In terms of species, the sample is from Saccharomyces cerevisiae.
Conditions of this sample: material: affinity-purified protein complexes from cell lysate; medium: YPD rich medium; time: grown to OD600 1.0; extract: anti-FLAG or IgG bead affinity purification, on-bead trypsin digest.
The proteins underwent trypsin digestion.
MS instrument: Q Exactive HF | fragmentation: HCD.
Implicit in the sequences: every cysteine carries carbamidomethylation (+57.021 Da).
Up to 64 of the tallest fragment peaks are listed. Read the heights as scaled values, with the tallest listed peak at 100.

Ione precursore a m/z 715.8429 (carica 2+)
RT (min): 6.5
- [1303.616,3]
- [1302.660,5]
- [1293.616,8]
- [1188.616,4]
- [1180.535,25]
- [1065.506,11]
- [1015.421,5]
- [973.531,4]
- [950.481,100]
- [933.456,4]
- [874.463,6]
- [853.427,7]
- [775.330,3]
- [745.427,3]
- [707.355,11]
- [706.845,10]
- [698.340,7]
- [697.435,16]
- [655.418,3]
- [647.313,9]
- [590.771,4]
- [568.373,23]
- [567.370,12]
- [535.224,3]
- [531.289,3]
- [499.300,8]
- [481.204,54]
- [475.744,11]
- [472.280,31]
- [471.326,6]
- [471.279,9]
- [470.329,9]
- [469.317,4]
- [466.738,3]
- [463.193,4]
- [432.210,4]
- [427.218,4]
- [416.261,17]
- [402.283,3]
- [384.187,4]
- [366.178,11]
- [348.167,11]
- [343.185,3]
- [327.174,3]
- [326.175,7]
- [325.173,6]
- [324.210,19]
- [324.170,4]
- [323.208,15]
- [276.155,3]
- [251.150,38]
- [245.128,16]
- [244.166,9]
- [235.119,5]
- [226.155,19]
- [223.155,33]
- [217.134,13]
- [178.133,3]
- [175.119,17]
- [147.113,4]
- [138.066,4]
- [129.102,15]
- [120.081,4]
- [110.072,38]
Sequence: HLDDPHGQDIQR
Match confidence: 99%
Could also be: none close
Molecular formula: C59H91N21O21 | Mass error: +1.0 ppm | Bonds covered: 8 of 11 | Measured neutral mass: 1429.671 Da | Specificity: one end was not made by the enzyme
Marked peaks:
110.072	Imm-H
175.119	y1
223.155	a2
235.119	internal PH
251.150	b2
348.167	b3-H2O
366.178	b3
416.261	y3
427.218	y7++
463.193	b4-H2O
466.738	y8-H2O++
475.744	y8++
481.204	b4
531.289	y4
535.224	internal PHGQD
590.771	y10++
647.313	y11++
853.427	y7
933.456	y8-NH3
950.481	y8
1015.421	b9
1065.506	y9
1180.535	y10
1293.616	y11